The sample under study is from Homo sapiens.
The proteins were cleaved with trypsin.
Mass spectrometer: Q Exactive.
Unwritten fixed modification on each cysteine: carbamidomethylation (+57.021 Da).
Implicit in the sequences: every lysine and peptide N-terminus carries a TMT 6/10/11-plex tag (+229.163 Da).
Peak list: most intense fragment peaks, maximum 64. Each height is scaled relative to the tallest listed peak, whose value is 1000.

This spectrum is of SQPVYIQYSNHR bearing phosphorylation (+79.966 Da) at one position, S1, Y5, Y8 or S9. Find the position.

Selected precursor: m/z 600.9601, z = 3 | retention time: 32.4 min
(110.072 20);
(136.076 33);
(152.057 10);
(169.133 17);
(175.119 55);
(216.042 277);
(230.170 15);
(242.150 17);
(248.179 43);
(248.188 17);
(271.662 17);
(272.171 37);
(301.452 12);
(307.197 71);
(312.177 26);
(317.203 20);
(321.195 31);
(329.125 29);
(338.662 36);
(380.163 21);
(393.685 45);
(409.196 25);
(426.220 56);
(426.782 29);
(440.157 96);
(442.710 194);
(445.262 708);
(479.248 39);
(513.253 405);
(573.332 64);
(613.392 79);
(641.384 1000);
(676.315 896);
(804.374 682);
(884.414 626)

For y5 at 676.315, y6 at 804.374 and b5 at 884.414, Y5 gives a match and placement on Y8 gives none. Y5 accounts for b1 at 317.203, b2 at 445.262 and b4 at 641.384, which S1 cannot do. y5 at 676.315, y6 at 804.374 and b5 at 884.414 can be explained by Y5 but not by S9. The position is Y5, as in SQPVY[+79.9663]IQYSNHR.

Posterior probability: 99%
Fragment assignments: 175.12 is y1, 312.18 is y2, 426.22 is y3, 513.25 is y4, 676.32 is y5, 338.66 is y5++, 804.37 is y6, 317.20 is b1, 445.26 is b2, 641.38 is b4, 884.41 is b5, 409.20 is y3-NH3, 393.69 is y6-H2O++, 613.39 is a4, 242.15 is int IQ, 440.16 is int PVY[+79.9663], 110.07 is imm. H, 136.08 is imm. Y, 216.04 is imm. Y(ph), 230.17 is cleaved tag